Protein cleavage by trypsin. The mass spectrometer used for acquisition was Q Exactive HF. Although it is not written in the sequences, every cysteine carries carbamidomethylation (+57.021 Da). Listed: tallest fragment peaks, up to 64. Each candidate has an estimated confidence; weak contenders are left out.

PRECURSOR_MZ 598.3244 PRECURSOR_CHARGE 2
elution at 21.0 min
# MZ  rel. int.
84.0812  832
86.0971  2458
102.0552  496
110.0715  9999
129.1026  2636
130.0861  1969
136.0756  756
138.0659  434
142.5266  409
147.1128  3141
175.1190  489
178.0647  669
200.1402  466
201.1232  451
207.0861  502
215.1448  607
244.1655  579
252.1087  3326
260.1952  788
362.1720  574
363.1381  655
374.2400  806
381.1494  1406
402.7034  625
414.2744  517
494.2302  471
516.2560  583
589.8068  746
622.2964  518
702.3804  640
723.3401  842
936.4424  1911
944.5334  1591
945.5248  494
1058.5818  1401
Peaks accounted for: 147.1128 is y(1) +K; 260.1952 is y(2) +L; 374.2400 is y(3) +N; 944.5334 is y(8); 252.1087 is b(2) +NH; 494.2302 is b(4) +LE; 936.4424 is b(8); 129.1026 is y(1)-H2O; 130.0861 is y(1)-NH3; 402.7034 is b(7)-H2O^2; 516.2560 is b(9)-H2O^2; 589.8068 is prec-NH3^2; 200.1402 is internal-AK; 84.0812 is imm(K-NH3); 86.0971 is imm(L/I); 102.0552 is imm(E); 110.0715 is imm(H)
Matches:
- NHLEAKENLK [highly likely, 85%]
- HNLEAKENLK [less likely, 5%]
The order of two neighbouring residues is in doubt.
Theoretical neutral mass: 1194.6357 Da
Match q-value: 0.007